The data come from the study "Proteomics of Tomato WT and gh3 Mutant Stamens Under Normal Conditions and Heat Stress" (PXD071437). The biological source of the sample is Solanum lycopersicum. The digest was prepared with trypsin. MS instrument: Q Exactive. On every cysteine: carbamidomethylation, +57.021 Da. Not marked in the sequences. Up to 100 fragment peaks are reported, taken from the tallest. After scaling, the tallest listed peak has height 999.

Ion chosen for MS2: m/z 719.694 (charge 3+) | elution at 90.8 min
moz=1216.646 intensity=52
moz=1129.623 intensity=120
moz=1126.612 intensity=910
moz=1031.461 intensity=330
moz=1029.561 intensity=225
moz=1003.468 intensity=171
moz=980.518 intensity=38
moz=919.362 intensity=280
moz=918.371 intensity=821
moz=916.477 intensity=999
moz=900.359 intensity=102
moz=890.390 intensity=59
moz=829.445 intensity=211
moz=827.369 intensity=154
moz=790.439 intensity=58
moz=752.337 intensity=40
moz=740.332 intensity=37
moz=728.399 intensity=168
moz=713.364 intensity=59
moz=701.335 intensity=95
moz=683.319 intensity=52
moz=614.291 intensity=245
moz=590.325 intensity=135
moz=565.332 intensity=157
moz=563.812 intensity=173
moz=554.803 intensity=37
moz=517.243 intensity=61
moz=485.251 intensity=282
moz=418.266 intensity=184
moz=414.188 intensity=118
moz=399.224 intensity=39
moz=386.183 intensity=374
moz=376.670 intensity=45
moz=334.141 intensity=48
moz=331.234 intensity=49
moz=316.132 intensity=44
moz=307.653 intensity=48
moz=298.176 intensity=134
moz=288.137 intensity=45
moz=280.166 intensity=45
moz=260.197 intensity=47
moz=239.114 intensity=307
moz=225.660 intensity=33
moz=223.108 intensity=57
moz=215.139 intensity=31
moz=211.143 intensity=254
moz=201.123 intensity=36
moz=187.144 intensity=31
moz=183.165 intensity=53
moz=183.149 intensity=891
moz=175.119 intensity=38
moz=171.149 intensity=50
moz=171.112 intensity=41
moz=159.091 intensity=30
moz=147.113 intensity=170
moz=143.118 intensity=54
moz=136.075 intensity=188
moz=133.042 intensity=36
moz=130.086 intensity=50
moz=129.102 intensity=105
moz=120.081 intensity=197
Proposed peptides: {"THFVESCGLPISTYFSALK": "confident"}
Modifications: only the fixed ones
Formula: C99H149N23O29S
Calculated mass: 2156.0612 Da
Intensity explained: 82%
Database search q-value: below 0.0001
Organism: Solanum lycopersicum
Order not shown by the fragments: T1-H2, S6-G8
Explained peaks: 120.081 -> imm F, 129.102 -> y1-H2O+, 130.086 -> y1-NH3+, 133.042 -> imm C(cam), 136.075 -> imm Y, 143.118 -> internal GL-CO, 147.113 -> y1+, 171.112 -> internal GL, 183.149 -> internal LP-CO, 201.123 -> y4-NH3++, 211.143 -> internal LP, 239.114 -> b2+, 260.197 -> y2+, 280.166 -> internal PIS-H2O, 298.176 -> internal PIS, 307.653 -> b5++, 331.234 -> y3+, 386.183 -> b3+, 399.224 -> internal PIST, 418.266 -> y4+, 485.251 -> b4+, 554.803 -> y10-H2O++, 563.812 -> y10++, 565.332 -> y5+, 614.291 -> b5+, 683.319 -> b6-H2O+, 728.399 -> y6+, 829.445 -> y7+, 900.359 -> b8-H2O+, 916.477 -> y8+, 918.371 -> b8+, 1003.468 -> a9+, 1029.561 -> y9+, 1031.461 -> b9+, 1126.612 -> y10+